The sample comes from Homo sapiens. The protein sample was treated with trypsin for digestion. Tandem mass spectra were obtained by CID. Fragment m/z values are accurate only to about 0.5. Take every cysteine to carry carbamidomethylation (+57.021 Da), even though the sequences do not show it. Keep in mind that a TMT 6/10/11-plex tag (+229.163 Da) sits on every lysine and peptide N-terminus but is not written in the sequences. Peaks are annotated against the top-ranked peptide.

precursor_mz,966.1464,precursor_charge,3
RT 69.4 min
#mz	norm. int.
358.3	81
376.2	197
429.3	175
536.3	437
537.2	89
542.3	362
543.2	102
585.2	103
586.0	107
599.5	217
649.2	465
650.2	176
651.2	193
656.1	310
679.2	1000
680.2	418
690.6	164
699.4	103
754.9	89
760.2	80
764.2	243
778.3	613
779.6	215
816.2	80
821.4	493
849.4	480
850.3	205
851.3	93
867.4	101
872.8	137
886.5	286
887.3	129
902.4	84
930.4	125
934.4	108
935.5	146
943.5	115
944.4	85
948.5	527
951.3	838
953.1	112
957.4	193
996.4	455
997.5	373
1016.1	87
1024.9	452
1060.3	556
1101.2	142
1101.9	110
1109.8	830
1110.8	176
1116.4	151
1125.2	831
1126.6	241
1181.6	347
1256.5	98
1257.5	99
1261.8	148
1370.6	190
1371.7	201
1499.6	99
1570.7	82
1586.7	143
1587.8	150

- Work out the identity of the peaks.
  376.2  y1 +K
536.3  y2 +C
649.2  y3 +L
778.3  y4 +E
849.4  y5 +A
996.4  y6 +F
1256.5  y8 +ME
1370.6  y9 +N
1499.6  y10 +E
1586.7  y11 +S
1109.8  y17^2+
429.3  b2 +QA
542.3  b3 +I
679.2  b4 +H
599.5  b9^2+
656.1  b10^2+ +L
699.4  b11^2+ +S
764.2  b12^2+ +E
821.4  b13^2+ +N
886.5  b14^2+ +M
951.3  b15^2+ +E
1024.9  b16^2+ +F
1060.3  b17^2+ +A
760.2  y4-H2O
943.5  y14-H2O^2+
754.9  b12-H2O^2+
358.3  b1 or y1-H2O
537.2  y2 isotope
543.2  b3 isotope
650.2  y3 isotope
680.2  b4 isotope
1371.7  y9 isotope
1587.8  y11 isotope

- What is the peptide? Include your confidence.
  1. QAIHPGCGFLSENMEFAELCK, near certain

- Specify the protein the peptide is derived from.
  Methylcrotonoyl-CoA carboxylase subunit alpha, mitochondrial (MCCC1, Q96RQ3), residues 123 to 143.